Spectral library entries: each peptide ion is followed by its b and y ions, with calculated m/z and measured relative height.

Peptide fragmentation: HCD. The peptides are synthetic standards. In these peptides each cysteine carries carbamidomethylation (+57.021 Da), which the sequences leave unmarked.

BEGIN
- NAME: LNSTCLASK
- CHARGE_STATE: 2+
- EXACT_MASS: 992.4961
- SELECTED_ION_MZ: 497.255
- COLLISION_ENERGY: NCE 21
147.1128 (3) y1
228.1343 (51) b2
234.1448 (9) y2
305.1819 (7) y3
315.1663 (6) b3
383.6918 (3) y7^2
416.2140 (1) b4
418.2660 (3) y4
440.7133 (7) y8^2
576.2446 (1) b5
578.2966 (13) y5
679.3444 (15) y6
689.3287 (1) b6
760.3658 (1) b7
766.3763 (100) y7
880.4193 (27) y8
END

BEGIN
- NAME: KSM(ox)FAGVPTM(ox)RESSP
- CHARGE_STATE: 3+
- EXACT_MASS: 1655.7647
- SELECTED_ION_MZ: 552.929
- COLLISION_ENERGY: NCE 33
116.0706 (100) y1
203.1026 (30) y2
216.1343 (2) b2
291.1412 (4) b5^2
319.6520 (2) b6^2
363.1697 (4) b3
412.1844 (3) y7^2
460.7108 (53) y8^2
510.2381 (8) b4
510.2449 (8) y9^2
575.2784 (6) y5
581.2752 (12) b5
638.2966 (61) b6
684.3259 (3) b12^2
722.3138 (14) y6
727.8420 (5) b13^2
737.3651 (43) b7
771.3580 (10) b14^2
823.3615 (21) y7
920.4142 (33) y8
END

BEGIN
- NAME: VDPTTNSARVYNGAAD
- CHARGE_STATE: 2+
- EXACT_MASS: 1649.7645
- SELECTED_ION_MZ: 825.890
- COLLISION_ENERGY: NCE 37
134.0448 (48) y1
205.0819 (81) y2
215.1026 (37) b2
602.8015 (46) b11^2
865.4163 (22) y8
936.4534 (39) y9
942.4639 (20) b9
1023.4854 (53) y10
1137.5283 (86) y11
1204.5957 (50) b11
1238.5760 (100) y12
1339.6237 (57) y13
1436.6764 (43) y14
END

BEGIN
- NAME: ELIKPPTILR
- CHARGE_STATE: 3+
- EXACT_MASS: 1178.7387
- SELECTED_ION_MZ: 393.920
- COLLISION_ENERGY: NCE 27
144.6051 (1) y2^2
175.1190 (11) y1
201.1472 (2) y3^2
243.1339 (3) b2
288.2030 (36) y2
291.1865 (1) b5^2
300.1974 (9) y5^2
339.7129 (42) b6^2
348.7238 (100) y6^2
401.2871 (50) y3
412.7713 (50) y7^2
469.3133 (3) y8^2
502.3347 (25) y4
525.8553 (1) y9^2
581.3657 (12) b5
599.3875 (35) y5
678.4185 (29) b6
696.4403 (59) y6
824.5353 (1) y7
END

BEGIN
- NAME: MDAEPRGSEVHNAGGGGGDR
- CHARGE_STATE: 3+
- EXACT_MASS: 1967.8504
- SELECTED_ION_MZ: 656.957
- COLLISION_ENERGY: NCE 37
175.1190 (45) y1
247.0747 (22) b2
318.1118 (8) b3
449.1997 (21) y10^2
461.2103 (8) y5
498.7339 (6) y11^2
518.2318 (25) y6
575.2532 (81) y7
605.2695 (17) b11^2
646.2903 (92) y8
662.2910 (18) b12^2
760.3333 (100) y9
761.8589 (23) y16^2
861.8987 (12) y18^2
897.3922 (10) y10
973.4044 (88) b9
1072.4728 (75) b10
1209.5317 (7) b11
END